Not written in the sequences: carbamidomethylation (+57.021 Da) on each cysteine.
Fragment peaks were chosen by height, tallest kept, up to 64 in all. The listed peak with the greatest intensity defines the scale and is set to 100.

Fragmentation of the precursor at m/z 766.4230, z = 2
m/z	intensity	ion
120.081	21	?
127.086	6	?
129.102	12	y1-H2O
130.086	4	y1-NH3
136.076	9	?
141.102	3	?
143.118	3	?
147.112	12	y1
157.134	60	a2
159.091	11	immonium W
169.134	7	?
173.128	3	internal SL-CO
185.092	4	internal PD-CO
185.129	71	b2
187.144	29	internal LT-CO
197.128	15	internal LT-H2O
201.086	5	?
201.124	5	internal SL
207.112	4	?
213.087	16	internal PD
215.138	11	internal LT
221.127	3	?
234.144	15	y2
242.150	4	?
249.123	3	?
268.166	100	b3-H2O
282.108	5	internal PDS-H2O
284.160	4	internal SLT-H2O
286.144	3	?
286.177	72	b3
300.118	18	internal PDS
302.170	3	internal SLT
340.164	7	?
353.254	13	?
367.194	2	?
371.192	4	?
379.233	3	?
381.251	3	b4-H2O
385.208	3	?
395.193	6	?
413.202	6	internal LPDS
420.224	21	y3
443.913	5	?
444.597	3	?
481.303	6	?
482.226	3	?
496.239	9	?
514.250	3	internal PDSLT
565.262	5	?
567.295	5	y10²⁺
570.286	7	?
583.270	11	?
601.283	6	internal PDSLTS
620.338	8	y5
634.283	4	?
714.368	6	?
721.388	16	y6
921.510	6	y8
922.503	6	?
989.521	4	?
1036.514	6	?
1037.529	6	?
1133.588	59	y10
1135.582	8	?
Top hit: ALTLPDSLTSIWSK
Assignment confidence: almost certain
Molecular formula: C70H114N16O22
Calculated mass: 1530.8294 Da
Explained intensity: 75%
Backbone bonds with an ion: 9 of 13
Protein: Leucine-rich repeat domain-containing protein (TPHV1_40043, A0A0B7GZZ6)
Location: 557-570
Measured neutral mass: 1530.831 Da
Order not fixed by the main ion series: A1-L2, P5-D6, S7-L8, S10-I11

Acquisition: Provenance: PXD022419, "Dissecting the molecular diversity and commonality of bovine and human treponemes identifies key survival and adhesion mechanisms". Conditions of this sample: material: cell pellet. The proteins underwent trypsin digestion. The peptides were measured on Q Exactive.